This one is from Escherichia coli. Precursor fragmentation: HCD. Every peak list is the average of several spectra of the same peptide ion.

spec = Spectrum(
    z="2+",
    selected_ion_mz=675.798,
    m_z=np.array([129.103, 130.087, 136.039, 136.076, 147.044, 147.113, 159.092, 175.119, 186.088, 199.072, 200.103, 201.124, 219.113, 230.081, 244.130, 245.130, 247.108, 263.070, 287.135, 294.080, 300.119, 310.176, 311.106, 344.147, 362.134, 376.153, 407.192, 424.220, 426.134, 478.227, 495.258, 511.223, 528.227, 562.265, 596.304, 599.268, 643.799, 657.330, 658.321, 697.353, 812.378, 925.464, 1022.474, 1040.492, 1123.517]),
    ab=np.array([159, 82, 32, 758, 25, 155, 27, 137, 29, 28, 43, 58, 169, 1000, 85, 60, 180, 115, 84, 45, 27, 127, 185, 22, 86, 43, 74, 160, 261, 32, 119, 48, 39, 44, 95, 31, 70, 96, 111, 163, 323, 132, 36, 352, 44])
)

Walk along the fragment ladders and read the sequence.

Precursor m/z 675.798 at 2+ works out to 1349.581 Da neutral mass.

y ions: C-terminus first, starting mass water plus a proton (19.018):
y1 147.113: +128.095 = K
y2 310.176: +163.063 = Y
y3 424.220: +114.044 = N
y4 495.258: +71.038 = A
y5 596.304: +101.046 = T
y6 697.353: +101.049 = T
y7 812.378: +115.025 = D
y8 925.464: +113.086 = L/I
y9 1040.492: +115.028 = D
Final y -> MH+: 310.10 = perhaps M(+15.99) + Y (order unknown)

b ions, from the N-terminus, starting at a proton (1.007):
b2 311.106: +310.099 = perhaps M(+15.99) + Y (order unknown)
b3 426.134: +115.028 = D

The steps fix [310.099]DLDTTANYK, where a mass stands for residues that they leave open. Read L as L or I.

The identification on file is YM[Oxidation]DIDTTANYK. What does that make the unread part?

- YM[Oxidation]: calculated 310.099, observed 310.099
Calculated mass 1349.581 Da; observed 1349.581 Da.

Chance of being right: 99%
Assigned peaks:
  147.113 y1
  310.176 y2
  424.220 y3
  495.258 y4
  596.304 y5
  697.353 y6
  812.378 y7
  925.464 y8
  1040.492 y9
  311.106 b2
  426.134 b3
  129.103 y1-H2O
  130.087 y1-NH3
  407.192 y3-NH3
  478.227 y4-NH3
  1022.474 y9-H2O
  1123.517 y10-CH4SO
  247.108 b2-CH4SO
  362.134 b3-CH4SO
  643.799 parent-CH4SO(2+)
  186.088 int AN
  263.070 int M[Oxidation]D
  287.135 int TAN
  344.147 int DID
  376.153 int M[Oxidation]DI
  136.076 Imm-Y